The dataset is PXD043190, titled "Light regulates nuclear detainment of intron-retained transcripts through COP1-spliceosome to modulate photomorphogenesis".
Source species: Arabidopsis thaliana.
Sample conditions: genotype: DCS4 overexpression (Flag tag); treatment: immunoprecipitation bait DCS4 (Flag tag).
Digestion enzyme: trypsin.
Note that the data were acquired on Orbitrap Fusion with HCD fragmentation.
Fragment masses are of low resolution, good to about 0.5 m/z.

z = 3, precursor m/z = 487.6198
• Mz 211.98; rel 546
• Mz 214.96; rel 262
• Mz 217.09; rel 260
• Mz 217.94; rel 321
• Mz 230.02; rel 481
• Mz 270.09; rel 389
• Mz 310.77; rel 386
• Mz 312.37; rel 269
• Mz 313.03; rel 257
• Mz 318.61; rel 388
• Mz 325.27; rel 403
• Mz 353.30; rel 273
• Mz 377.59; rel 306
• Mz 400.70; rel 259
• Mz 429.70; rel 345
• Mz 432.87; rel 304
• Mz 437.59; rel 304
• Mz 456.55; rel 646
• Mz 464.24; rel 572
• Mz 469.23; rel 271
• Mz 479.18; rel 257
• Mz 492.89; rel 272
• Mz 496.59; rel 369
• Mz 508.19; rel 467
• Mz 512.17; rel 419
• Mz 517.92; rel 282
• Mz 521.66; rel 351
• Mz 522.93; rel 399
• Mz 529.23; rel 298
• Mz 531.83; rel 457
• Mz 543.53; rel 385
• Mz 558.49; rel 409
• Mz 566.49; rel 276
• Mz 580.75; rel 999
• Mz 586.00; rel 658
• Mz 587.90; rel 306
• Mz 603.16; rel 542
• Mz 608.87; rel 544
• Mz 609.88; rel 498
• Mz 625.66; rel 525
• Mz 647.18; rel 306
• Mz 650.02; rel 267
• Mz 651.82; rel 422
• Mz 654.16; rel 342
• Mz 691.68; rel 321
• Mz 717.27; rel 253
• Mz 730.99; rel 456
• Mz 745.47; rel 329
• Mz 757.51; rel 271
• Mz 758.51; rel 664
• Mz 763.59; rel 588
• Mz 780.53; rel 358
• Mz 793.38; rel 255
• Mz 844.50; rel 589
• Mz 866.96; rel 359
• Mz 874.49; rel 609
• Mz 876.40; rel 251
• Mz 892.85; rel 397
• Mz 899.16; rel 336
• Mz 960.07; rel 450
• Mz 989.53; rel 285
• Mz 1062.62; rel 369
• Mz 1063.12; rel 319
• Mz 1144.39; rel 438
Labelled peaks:
b11++ 580.75
y5+ 456.55
b7+ 763.59
b12++ 608.87
b10++ 531.83
b10+ 1062.62
Candidates, best first:
1. THKPLSVELGPGIL (0.98)
Chemical formula: C67H113N17O19
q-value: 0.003
Species: Arabidopsis thaliana
Order not fixed by the main ion series: T1-V7, E8-L9